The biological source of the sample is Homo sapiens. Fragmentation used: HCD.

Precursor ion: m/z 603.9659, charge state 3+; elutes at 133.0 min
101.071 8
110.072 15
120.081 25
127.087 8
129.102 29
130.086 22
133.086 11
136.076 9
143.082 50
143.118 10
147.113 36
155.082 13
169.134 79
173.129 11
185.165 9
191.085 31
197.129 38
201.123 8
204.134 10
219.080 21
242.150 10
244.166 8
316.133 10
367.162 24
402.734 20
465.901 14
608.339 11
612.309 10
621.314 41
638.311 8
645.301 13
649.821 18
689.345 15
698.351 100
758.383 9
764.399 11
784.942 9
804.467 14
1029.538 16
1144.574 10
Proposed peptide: SMPVPGPN(deam)GTILMETHK
Posterior probability: 99%
Modified residues: deamidation on N8
Error: -2.3 ppm
Share of listed intensity explained: 69%
Source protein: High affinity copper uptake protein 1 (SLC31A1, O15431)
Protein positions: 105-121
Neutral mass: 1808.876 Da
Annotation:
110.072	Imm-H
127.087	PG-CO internal
129.102	y1-H2O
130.086	y1-NH3
147.113	y1
155.082	PG internal
169.134	PV-CO internal
191.085	a2
197.129	PV internal
219.080	b2
316.133	b3
367.162	PGPN(deam) internal
612.309	y11-H2O²⁺
621.314	y11²⁺
645.301	y5
649.821	y12²⁺
689.345	y13-H2O²⁺
698.351	y13²⁺
758.383	y6
1029.538	y9
1144.574	y10